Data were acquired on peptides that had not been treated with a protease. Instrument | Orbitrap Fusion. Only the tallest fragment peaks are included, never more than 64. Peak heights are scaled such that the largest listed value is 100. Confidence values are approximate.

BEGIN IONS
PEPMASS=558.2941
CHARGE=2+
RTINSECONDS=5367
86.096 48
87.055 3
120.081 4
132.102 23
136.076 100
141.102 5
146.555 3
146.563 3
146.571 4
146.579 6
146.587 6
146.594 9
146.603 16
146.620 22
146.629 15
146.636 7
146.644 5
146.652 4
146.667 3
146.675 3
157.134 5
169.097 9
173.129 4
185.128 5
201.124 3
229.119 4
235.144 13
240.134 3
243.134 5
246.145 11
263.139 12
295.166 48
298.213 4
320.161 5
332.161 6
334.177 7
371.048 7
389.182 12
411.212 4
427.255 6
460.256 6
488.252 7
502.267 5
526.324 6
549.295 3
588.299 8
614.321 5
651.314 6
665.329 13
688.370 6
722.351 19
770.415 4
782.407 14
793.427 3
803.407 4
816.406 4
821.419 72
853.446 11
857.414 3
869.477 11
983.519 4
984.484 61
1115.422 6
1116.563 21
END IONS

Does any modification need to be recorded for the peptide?
No modification to report.

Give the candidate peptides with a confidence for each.
YVAPAYGVYL
Confidence: 99%

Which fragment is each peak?
132.10 (y(1)) | 295.17 (y(2)) | 614.32 (y(5)) | 782.41 (y(7)) | 853.45 (y(8)) | 263.14 (b(2)) | 334.18 (b(3)) | 502.27 (b(5)) | 665.33 (b(6)) | 722.35 (b(7)) | 821.42 (b(8)) | 984.48 (b(9)) | 803.41 (b(8)-H2O) | 235.14 (a(2)) | 793.43 (a(8)) | 141.10 (AP-CO internal) | 169.10 (AP internal) | 240.13 (APA internal) | 320.16 (YGV internal) | 332.16 (PAY internal) | 389.18 (PAYG internal) | 488.25 (PAYGV internal) | 651.31 (PAYGVY internal) | 86.10 (Imm-L/I) | 136.08 (Imm-Y)
Further peaks fit a co-eluting peptide: ALIEVGEGVNL/2 at m/z 557.31, with 185.13 (b(2)) | 246.15 (y(2)) | 298.21 (b(3)) | 427.26 (b(4)) | 526.32 (b(5)) | 588.30 (y(6)) | 816.41 (y(8))